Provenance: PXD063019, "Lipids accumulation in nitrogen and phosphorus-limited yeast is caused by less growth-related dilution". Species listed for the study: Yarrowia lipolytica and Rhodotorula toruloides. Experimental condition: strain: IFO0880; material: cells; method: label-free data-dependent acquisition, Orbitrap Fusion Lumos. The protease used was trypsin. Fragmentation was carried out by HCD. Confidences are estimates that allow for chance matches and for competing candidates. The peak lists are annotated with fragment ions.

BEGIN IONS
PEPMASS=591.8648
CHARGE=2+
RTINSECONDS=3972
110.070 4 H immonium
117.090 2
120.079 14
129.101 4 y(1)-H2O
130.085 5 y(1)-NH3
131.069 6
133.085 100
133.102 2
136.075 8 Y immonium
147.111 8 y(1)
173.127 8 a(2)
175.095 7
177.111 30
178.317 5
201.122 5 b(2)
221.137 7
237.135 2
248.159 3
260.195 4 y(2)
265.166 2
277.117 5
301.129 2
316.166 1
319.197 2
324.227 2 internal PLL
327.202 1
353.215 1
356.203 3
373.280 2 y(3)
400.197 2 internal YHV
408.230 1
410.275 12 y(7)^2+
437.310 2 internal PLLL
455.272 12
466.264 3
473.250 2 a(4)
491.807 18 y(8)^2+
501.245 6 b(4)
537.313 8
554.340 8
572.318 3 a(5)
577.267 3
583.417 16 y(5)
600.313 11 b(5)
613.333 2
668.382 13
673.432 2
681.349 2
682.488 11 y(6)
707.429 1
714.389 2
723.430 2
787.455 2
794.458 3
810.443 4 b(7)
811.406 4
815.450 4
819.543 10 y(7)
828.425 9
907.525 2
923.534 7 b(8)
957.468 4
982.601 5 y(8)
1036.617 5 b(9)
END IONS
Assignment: SLYHVPLLLK
ID confidence: very strong
Modifications: none
Molecular formula: C58H95N13O13
Calculated monoisotopic mass: 1181.7172 Da
Error: -1.8 ppm
Share of listed intensity explained: 36%
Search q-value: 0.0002
Observed mass: 1181.715 Da
Specificity: one end was not made by the enzyme
Order taken from the database: S1-L2, P6-L7